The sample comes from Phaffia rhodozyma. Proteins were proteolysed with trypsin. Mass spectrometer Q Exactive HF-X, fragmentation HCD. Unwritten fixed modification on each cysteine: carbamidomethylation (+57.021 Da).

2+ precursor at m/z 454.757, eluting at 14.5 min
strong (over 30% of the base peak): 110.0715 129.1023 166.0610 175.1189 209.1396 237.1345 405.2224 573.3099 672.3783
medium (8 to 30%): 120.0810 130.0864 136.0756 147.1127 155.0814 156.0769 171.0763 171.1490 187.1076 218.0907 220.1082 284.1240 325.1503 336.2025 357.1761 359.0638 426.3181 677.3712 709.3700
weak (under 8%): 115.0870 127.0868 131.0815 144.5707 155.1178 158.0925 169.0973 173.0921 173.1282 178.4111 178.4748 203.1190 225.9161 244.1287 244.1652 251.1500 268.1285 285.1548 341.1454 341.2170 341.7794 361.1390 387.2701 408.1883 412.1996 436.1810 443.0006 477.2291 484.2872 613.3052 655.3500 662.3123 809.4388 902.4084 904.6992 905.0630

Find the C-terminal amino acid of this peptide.
R (arginine).

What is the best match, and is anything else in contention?
VHVNNLGR, very high

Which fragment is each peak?
672.3783 y6, 237.1345 b2, 405.2224 y7^2, 573.3099 y5, 175.1189 y1, 110.0715 imm H, 209.1396 a2, 336.2025 b3, 677.3712 b6, 158.0925 y1-NH3, 655.3500 y6-NH3, 285.1548 internal NLG, 809.4388 y7

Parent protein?
Signal recognition particle receptor, alpha subunit (A0A0F7STR8), residues 565 to 572.

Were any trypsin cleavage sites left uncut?
Missed sites: 0.